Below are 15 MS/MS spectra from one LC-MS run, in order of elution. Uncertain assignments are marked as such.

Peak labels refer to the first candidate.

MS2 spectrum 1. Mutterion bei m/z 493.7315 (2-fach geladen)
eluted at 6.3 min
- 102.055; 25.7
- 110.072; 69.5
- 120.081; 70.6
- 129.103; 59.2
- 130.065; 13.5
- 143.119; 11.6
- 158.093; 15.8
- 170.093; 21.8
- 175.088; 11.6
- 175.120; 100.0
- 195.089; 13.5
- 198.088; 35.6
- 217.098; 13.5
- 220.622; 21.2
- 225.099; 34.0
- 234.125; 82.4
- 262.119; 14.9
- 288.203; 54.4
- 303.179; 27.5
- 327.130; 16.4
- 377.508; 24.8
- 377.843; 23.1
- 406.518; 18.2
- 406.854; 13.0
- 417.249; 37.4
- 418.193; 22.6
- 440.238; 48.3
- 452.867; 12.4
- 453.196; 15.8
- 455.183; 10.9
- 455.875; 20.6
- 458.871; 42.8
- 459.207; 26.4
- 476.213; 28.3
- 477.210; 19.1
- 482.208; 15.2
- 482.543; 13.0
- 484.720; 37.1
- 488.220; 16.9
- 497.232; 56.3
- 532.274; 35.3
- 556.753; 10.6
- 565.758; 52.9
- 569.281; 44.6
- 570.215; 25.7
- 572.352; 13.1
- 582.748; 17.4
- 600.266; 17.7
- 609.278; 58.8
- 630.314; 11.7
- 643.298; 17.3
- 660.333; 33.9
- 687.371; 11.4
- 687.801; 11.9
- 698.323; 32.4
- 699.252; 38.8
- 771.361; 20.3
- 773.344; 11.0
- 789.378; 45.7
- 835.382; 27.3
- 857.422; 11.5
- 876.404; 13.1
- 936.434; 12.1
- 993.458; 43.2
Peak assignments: 102.055: imm. E; 158.093: y1-NH3; 170.093: a2; 175.120: y1; 198.088: b2; 288.203: y2; 327.130: b3; 417.249: y3; 484.720: precursor-H2O++; 532.274: y4; 570.215: b5; 643.298: y5-NH3; 660.333: y5; 699.252: b6; 771.361: y6-H2O; 789.378: y6
Sequence: QS[-18.0106]EQDEIR [medium]; QSE[-18.0106]QDEIR [very low]
Positional isomers that this scan does not fully resolve.
Precursor neutral mass: 985.448 Da

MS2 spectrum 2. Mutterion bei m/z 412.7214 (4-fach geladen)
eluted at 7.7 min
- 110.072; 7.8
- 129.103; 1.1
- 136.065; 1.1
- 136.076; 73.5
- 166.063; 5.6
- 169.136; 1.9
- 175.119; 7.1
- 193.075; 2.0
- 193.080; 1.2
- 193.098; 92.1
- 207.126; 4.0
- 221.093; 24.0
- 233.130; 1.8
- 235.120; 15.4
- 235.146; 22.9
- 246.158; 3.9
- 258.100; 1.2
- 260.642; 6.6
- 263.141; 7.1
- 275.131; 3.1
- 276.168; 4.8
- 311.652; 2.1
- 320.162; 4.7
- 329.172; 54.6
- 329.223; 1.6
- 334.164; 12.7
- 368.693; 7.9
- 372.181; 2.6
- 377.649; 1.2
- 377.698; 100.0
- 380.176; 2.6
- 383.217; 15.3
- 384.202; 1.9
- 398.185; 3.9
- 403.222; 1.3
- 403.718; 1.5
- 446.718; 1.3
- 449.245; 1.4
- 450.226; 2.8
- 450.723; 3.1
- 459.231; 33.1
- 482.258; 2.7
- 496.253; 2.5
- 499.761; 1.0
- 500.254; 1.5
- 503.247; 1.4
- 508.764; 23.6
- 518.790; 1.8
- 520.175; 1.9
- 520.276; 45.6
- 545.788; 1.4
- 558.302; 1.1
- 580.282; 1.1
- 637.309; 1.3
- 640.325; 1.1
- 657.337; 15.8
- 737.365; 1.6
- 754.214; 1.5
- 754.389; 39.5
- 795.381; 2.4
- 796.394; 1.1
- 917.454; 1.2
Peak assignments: 110.072: imm. H; 175.119: y1; 276.168: y2; 446.718: b8++; 496.253: b9++; 545.788: b10++; 558.302: y5; 795.381: b7
Sequence: GTVDREHPVVNS[-18.0106]VTR [very low]
Precursor neutral mass: 1646.856 Da

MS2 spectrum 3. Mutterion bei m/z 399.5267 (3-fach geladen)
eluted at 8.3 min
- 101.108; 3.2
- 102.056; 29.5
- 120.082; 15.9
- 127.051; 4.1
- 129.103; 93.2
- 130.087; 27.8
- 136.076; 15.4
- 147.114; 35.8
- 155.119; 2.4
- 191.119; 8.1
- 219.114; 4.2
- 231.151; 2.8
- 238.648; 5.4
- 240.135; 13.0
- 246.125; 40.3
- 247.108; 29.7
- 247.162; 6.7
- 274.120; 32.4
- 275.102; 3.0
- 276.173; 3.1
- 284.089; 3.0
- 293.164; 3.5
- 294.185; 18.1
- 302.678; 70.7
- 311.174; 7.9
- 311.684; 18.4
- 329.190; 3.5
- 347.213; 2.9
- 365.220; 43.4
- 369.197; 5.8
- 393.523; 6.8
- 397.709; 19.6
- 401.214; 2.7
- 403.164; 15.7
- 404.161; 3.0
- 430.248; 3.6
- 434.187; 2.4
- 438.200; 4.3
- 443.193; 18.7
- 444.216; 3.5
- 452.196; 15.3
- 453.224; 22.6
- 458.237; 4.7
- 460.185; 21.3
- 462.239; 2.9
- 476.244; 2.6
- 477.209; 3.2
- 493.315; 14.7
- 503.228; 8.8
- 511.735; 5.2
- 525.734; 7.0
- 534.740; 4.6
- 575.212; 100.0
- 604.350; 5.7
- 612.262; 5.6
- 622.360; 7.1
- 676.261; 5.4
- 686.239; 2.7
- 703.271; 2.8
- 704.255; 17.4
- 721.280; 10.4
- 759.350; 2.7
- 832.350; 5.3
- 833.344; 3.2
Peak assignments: 101.108: imm. K; 102.056: imm. E; 120.082: imm. F; 129.103: y1-H2O; 130.087: y1-NH3; 136.076: imm. Y; 147.114: y1; 191.119: int AF-CO; 219.114: int AF; 238.648: y4-NH3++; 247.162: y4++; 274.120: b2-H2O; 275.102: b2-NH3; 276.173: y2-H2O; 284.089: int E[-18.0106]GD; 294.185: y2; 302.678: y5-H2O++; 311.684: y5++; 347.213: y3-H2O; 365.220: y3; 369.197: y6++; 393.523: precursor-H2O+++; 397.709: y7++; 403.164: b3; 443.193: b8-H2O++; 444.216: y8-H2O++; 452.196: b8++; 453.224: y8++; 460.185: b4; 493.315: y4; 525.734: b9++; 575.212: b5; 604.350: y5-H2O; 622.360: y5; 676.261: a6; 686.239: b6-H2O; 704.255: b6; 832.350: b7
Sequence: QYE[-18.0106]GDEKAFK [fairly high]
Precursor neutral mass: 1195.558 Da; Stretches of unproven order: Q1-Y2

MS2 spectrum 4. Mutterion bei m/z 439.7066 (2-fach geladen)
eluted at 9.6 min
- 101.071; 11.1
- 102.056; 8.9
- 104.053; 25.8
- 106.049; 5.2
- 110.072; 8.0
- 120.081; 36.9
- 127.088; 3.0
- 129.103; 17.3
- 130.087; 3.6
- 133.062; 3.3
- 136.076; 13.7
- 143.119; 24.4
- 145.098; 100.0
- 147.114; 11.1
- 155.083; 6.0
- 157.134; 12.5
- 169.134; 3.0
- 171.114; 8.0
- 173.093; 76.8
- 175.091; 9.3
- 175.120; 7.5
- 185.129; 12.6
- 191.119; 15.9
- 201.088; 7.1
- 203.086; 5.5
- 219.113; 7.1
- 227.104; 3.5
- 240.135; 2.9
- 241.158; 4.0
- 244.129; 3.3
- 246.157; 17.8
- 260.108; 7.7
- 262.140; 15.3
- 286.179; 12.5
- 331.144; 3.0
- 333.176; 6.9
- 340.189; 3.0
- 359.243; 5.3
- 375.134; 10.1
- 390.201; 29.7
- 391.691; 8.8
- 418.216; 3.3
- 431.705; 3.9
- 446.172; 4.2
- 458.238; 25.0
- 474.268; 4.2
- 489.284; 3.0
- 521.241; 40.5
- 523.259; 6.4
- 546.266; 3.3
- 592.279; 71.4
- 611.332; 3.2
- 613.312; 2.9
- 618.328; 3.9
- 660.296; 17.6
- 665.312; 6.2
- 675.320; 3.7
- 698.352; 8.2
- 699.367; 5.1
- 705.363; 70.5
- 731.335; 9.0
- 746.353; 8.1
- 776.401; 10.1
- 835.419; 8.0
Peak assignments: 120.081: imm. F; 175.120: y1; 191.119: a2; 219.113: b2; 246.157: y2; 458.238: y4; 660.296: y6; 731.335: y7
Sequence: FASDPDAR [medium]
Precursor neutral mass: 877.399 Da

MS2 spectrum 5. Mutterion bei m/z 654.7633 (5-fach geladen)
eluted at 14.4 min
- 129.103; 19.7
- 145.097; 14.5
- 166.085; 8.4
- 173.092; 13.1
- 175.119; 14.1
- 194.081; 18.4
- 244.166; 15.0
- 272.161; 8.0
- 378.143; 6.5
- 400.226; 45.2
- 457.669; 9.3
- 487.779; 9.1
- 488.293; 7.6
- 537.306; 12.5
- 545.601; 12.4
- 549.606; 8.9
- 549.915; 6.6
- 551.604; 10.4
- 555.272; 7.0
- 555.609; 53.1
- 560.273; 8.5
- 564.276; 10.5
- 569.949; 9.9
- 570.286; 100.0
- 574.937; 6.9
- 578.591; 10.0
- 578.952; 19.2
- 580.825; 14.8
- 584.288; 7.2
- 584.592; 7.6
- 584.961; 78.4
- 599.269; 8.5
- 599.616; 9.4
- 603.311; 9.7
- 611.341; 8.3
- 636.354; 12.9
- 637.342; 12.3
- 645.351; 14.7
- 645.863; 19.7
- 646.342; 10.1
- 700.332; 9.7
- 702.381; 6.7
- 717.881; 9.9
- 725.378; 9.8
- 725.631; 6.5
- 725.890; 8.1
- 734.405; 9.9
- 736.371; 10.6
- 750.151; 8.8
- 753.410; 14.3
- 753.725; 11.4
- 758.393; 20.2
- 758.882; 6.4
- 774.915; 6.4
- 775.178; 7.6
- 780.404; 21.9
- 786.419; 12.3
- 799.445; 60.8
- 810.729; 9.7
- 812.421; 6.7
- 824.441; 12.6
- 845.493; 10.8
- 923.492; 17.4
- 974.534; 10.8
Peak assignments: 129.103: y1-H2O; 145.097: a2; 173.092: b2; 244.166: a3; 272.161: b3; 400.226: y7++; 488.293: y4; 603.311: y5; 702.381: y6; 753.410: b22+++; 786.419: b23+++; 799.445: y7; 824.441: b8; 923.492: b9
Sequence: TAVVSHQTVPKNESGSPAKPLEVIPVDQRGK with an M+1 precursor [fairly high]
Precursor neutral mass: 3268.780 Da (M+1 peak); Stretches of unproven order: T1-A2, V4-T8, P10-E22, Q28-K31

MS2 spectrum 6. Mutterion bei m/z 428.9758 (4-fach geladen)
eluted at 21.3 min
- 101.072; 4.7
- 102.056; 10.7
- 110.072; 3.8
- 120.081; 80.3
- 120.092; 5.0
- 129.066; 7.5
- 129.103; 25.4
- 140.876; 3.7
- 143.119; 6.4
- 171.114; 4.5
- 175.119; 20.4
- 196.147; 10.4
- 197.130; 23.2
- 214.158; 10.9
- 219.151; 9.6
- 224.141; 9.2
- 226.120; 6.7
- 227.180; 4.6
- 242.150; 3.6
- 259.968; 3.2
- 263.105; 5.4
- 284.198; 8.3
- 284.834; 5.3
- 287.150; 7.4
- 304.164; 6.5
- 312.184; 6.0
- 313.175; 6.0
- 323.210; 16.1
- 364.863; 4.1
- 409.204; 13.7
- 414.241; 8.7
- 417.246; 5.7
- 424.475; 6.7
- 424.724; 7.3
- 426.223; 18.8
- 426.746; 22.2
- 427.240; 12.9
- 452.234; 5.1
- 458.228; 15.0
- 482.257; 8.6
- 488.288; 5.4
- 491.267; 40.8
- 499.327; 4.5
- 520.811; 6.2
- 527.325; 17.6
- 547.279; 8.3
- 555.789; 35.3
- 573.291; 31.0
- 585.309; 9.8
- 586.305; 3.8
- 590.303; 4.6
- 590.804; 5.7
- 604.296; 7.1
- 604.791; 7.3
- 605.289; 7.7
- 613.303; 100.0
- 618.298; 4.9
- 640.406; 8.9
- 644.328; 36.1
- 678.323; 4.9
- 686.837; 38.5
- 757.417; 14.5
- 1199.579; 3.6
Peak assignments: 101.072: a1; 102.056: imm. E; 110.072: imm. H; 120.081: imm. F; 175.119: y1; 214.158: a2; 224.141: b2-H2O; 242.150: b2; 263.105: int FN[+0.9840]; 284.834: y7+++; 304.164: y2; 313.175: y5++; 323.210: b3-H2O; 409.204: b10+++; 417.246: y3; 424.475: precursor-H2O++++; 424.724: precursor-NH3++++; 426.746: y7++; 458.228: y11+++; 482.257: y8-H2O++; 488.288: b4; 491.267: y8++; 547.279: y9-NH3++; 555.789: y9++; 585.309: b5-H2O; 604.296: b10-H2O++; 604.791: b10-NH3++; 605.289: b10-NH3++ isotope; 613.303: b10++; 678.323: y11-NH3++; 686.837: y11++
Sequence: QIVFN[+0.9840]EEARHALER [fairly high]
Precursor neutral mass: 1711.874 Da; Stretches of unproven order: Q1-I2, A8-R9

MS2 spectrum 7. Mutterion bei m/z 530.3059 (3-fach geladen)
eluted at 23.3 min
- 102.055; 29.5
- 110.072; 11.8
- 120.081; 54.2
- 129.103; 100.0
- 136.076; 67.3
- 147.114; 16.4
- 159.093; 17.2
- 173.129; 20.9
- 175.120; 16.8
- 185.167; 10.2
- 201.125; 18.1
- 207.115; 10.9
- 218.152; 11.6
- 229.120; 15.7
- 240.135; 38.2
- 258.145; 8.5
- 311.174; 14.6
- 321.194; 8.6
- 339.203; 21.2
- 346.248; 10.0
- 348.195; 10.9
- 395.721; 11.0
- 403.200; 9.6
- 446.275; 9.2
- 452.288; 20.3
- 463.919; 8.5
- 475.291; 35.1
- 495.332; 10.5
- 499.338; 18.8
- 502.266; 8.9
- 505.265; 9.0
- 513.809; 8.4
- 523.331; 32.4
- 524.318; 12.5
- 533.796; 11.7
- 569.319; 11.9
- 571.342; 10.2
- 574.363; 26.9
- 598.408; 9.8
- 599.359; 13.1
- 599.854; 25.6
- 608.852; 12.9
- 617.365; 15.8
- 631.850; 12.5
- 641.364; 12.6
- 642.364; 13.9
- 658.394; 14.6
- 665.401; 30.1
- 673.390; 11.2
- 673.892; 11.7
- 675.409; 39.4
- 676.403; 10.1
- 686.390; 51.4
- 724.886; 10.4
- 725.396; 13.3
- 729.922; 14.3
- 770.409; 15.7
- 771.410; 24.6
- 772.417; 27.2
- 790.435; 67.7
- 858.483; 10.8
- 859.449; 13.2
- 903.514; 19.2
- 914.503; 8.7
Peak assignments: 102.055: imm. E; 129.103: y1-H2O; 136.076: imm. Y; 147.114: y1; 201.125: y2-NH3; 218.152: y2; 229.120: int LD; 240.135: b2; 258.145: int EK; 321.194: b3-H2O; 339.203: b3; 346.248: y3; 348.195: int LAY; 395.721: y7++; 452.288: b4; 475.291: y4; 495.332: a5; 523.331: b5; 533.796: y9++; 569.319: y10++; 574.363: y5; 658.394: a6; 675.409: y6; 686.390: b6; 772.417: y7-H2O; 790.435: y7; 903.514: y8; 914.503: b8
Sequence: [-18.0106]-EKVLAYLDTVEKAK [low]
Precursor neutral mass: 1587.896 Da

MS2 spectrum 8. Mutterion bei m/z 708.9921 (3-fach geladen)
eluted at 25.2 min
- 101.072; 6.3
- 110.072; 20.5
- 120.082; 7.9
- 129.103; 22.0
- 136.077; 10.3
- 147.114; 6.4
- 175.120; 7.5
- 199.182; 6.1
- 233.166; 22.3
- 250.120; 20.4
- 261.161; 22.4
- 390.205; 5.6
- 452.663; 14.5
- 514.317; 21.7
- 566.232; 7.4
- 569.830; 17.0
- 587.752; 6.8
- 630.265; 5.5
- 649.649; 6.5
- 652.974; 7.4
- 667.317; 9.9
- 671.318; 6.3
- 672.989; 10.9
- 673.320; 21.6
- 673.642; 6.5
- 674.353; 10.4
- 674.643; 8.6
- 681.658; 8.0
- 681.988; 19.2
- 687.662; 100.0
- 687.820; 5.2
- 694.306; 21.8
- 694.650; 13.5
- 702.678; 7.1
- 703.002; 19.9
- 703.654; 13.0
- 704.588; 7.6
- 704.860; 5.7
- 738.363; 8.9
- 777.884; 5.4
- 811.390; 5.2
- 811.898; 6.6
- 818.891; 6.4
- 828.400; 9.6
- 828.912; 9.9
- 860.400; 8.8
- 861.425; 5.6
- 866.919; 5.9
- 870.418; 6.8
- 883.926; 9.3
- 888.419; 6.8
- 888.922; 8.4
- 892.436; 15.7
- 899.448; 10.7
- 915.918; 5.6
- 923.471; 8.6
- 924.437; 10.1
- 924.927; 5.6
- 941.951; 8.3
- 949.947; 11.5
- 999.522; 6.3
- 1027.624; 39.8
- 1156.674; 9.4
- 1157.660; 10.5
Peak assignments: 101.072: imm. Q; 136.077: imm. Y; 175.120: y1; 250.120: a2; 687.662: precursor-CH4SO+++; 687.820: y12++; 694.306: b12++; 738.363: y6; 828.400: y15-CH4SO++; 860.400: y15++; 892.436: y16-CH4SO++; 915.918: y16-NH3++; 923.471: y8; 924.437: y16++
Sequence: NYQTMLDLNAGKGPVYM[+15.9949]R with a calcium ion in place of two protons (+37.947 Da) (unlocalised) [low]
Precursor neutral mass: 2123.954 Da

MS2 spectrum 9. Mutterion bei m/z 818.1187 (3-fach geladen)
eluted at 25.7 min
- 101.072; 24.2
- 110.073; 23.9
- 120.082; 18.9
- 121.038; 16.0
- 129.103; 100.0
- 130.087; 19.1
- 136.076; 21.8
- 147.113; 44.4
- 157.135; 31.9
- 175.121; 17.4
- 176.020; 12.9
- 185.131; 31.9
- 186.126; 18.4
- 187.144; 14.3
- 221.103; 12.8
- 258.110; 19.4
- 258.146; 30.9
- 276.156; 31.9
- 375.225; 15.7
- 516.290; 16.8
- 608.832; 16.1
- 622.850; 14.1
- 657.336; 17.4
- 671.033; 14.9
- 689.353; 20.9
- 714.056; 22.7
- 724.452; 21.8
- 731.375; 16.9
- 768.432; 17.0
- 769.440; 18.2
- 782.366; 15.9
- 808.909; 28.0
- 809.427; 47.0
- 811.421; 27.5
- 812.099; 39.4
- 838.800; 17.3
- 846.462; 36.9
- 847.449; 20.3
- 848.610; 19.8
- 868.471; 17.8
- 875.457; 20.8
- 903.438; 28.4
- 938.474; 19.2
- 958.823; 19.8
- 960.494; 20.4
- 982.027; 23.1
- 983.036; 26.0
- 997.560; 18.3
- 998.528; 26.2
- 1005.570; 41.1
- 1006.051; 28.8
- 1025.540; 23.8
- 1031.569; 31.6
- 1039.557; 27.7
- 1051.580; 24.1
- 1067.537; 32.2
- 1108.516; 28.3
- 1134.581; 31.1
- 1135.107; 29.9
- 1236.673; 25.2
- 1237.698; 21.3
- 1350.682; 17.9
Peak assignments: 129.103: y1-H2O; 130.087: y1-NH3; 147.113: y1; 157.135: a2; 185.131: b2; 258.146: y2-H2O; 276.156: y2; 375.225: y3; 516.290: y10++; 608.832: y12++; 657.336: y13-NH3++; 731.375: b14-NH3++; 812.099: precursor-H2O+++; 846.462: y8; 1005.570: y19++; 1031.569: y10; 1039.557: b20++; 1051.580: b9; 1134.581: y21++; 1236.673: b11; 1350.682: b12
Sequence: ALEEPLRQ[+0.9840]IANNAGKEGSVVVEK [low]; ALEEPLRQIAN[+0.9840]NAGKEGSVVVEK [very low]
Positional isomers that this scan does not fully resolve.
Precursor neutral mass: 2451.334 Da

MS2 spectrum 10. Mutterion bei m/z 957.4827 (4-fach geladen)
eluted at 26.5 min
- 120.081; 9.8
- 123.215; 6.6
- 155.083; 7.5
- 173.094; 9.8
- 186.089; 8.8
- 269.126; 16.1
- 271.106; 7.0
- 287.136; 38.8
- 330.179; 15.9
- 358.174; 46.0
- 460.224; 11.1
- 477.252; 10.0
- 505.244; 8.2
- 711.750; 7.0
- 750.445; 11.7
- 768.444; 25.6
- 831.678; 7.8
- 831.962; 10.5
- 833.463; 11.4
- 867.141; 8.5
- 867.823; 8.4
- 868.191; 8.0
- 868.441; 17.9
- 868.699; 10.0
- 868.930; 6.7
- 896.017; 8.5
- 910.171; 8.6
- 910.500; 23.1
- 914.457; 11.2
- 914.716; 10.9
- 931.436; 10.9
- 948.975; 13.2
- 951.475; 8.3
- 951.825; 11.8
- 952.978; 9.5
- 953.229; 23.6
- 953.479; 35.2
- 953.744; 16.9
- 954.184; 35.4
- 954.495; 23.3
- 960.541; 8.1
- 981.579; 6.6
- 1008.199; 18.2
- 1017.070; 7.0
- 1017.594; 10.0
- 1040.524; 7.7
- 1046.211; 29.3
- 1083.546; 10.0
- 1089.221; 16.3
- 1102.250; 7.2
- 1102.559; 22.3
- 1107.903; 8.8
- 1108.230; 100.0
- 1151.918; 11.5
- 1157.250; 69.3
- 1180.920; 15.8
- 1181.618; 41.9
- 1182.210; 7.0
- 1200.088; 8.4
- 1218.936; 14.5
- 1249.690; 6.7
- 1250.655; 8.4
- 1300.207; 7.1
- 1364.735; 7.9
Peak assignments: 120.081: imm. F; 155.083: b2-H2O; 173.094: b2; 186.089: int NA; 269.126: b3-H2O; 287.136: b3; 330.179: a4; 358.174: b4; 477.252: a5; 505.244: b5; 750.445: y14++; 768.444: y7; 831.962: y15++; 833.463: y22+++; 867.141: y23+++; 896.017: y16++; 910.171: y24+++; 910.500: y24+++ isotope; 914.457: y32++++; 914.716: y32++++ isotope; 952.978: precursor-H2O++++; 953.229: precursor-NH3++++; 953.479: precursor-NH3++++ isotope; 960.541: y17++; 981.579: y9; 1008.199: y26+++; 1017.070: y18++; 1046.211: y27+++; 1089.221: y28+++; 1108.230: y29+++; 1157.250: y30+++; 1180.920: y31+++; 1218.936: y32+++; 1249.690: y22++; 1300.207: y23++; 1364.735: y24++
Sequence: ATNAFGENYMETHNDVLEKYGKYGLAK[+14.0157]PTPANLR [medium]; ATNAFGENYMETHNDVLEKYGK[+14.0157]YGLAKPTPANLR [very low]
Positional isomers that this scan does not fully resolve.
Precursor neutral mass: 3825.902 Da

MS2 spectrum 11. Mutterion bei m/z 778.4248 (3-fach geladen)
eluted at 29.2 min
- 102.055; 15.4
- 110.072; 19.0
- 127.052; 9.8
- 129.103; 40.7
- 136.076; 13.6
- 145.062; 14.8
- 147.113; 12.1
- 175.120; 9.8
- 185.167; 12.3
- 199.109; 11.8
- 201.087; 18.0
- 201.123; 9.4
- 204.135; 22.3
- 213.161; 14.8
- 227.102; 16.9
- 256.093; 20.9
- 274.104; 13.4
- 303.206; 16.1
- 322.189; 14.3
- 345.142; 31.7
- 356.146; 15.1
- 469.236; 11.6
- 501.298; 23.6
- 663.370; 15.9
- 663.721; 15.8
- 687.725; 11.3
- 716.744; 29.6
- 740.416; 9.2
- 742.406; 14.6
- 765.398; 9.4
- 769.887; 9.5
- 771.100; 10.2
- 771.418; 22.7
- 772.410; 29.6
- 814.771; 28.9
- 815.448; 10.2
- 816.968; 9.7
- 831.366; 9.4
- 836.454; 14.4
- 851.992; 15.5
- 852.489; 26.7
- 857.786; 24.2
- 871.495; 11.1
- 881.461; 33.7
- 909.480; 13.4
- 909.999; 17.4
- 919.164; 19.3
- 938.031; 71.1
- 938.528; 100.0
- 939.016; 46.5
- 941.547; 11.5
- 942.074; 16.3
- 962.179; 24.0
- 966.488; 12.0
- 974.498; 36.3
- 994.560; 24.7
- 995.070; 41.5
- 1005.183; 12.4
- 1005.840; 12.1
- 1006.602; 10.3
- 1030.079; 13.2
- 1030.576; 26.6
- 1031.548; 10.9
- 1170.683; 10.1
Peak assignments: none
Sequence: no reliable match
Precursor neutral mass: 2332.253 Da

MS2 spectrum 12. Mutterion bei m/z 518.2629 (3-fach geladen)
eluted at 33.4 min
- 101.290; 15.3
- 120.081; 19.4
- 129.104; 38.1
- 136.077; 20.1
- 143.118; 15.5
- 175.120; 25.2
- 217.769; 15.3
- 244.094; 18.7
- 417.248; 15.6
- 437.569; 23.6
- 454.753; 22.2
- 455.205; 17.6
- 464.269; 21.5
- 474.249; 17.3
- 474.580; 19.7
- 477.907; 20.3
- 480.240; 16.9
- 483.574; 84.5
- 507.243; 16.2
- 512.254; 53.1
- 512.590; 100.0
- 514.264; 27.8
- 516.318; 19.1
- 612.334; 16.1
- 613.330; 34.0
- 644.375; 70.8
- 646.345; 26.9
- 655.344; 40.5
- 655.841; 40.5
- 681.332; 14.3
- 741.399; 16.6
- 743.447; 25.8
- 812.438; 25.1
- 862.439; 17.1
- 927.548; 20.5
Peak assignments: 175.120: y1; 244.094: b2; 417.248: y3; 455.205: b8++; 512.590: precursor-NH3+++; 644.375: y5; 646.345: y11-H2O++; 655.344: y11++; 655.841: y11++ isotope
Sequence: NESAKDLLNLLER and a calcium ion in place of two protons (+37.947 Da), position not fixed by the fragments [low]
Precursor neutral mass: 1551.767 Da

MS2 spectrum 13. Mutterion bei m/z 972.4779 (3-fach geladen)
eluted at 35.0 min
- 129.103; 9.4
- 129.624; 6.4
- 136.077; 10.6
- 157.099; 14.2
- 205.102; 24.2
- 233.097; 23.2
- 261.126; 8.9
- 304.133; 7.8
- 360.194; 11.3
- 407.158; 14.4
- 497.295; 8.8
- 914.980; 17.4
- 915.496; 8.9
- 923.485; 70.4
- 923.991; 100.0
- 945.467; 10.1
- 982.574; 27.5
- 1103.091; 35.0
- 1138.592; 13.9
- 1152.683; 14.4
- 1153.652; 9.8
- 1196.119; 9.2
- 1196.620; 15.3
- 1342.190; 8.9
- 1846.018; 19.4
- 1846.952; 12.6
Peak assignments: 136.077: imm. Y; 205.102: a2; 233.097: b2; 261.126: int PY; 304.133: b3; 360.194: int PYV; 407.158: int AGYD; 914.980: y16-NH3++; 923.485: y16++; 923.991: y16++ isotope; 982.574: y8; 1103.091: y19++; 1138.592: y20++; 1152.683: y10; 1196.119: y21++; 1196.620: y21++ isotope
Sequence: TMAGYDAPYVPGWDTHGLPIEQQVIR with an M+1 precursor [medium]
Precursor neutral mass: 2914.412 Da (M+1 peak)

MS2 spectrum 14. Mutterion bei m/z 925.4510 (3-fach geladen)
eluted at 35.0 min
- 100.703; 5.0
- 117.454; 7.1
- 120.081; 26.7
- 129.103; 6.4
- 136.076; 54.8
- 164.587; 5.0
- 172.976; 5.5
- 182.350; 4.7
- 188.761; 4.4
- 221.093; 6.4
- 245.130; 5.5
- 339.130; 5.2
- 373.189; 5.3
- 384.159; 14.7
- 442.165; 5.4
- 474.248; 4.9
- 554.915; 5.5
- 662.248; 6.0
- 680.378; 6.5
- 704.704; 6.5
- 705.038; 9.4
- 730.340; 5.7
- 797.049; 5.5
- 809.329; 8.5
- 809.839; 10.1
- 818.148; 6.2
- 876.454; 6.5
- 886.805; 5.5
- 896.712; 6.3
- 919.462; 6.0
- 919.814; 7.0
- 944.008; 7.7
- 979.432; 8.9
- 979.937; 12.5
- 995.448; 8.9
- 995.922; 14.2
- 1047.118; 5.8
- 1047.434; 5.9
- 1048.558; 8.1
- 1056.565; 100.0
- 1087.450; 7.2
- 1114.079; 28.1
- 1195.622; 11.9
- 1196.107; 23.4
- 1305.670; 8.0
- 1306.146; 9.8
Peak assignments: 120.081: imm. F; 136.076: imm. Y; 221.093: b2; 245.130: y2-NH3; 384.159: b3; 442.165: int YYD; 662.248: b5; 919.462: precursor-NH3+++; 1056.565: y19++; 1114.079: y20++; 1195.622: y21++; 1305.670: y23++
Sequence: YGYYDPETVENVRHLGFFLGGPSR with an M+1 precursor [very low]
Precursor neutral mass: 2773.331 Da (M+1 peak)

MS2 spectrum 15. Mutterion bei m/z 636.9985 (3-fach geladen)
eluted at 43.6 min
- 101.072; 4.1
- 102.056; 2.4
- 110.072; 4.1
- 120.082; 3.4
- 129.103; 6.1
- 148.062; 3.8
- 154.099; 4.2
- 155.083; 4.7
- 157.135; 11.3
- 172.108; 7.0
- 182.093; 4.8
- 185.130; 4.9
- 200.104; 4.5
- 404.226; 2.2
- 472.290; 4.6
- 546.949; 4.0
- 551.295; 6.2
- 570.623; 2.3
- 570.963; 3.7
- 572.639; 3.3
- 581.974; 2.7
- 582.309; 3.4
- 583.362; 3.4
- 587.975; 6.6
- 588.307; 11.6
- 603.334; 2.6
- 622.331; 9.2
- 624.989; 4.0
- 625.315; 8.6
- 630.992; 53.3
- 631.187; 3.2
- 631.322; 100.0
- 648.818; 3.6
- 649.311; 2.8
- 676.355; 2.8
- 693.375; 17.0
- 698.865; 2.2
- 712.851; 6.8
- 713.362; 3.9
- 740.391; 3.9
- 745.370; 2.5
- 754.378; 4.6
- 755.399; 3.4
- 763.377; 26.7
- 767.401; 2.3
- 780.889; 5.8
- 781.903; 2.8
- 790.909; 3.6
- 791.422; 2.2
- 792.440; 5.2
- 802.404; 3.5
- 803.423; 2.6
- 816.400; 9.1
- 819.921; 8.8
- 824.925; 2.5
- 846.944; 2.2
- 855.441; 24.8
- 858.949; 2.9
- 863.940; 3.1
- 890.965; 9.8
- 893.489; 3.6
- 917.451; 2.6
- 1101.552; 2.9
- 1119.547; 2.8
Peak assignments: none
Sequence: no peptide assigned
Precursor neutral mass: 1907.974 Da

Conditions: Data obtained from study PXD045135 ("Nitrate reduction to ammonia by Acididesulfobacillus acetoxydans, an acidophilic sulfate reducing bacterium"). Sample from Acididesulfobacillus acetoxydans. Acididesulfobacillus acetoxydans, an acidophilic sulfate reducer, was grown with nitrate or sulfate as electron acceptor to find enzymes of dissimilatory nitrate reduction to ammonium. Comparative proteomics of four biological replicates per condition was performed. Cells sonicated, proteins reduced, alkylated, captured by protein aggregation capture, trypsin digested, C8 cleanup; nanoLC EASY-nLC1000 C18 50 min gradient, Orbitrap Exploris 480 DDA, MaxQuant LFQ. Peptides were generated by digestion with trypsin. The peptide ions were fragmented by HCD; the mass spectrometer was Orbitrap Exploris 480.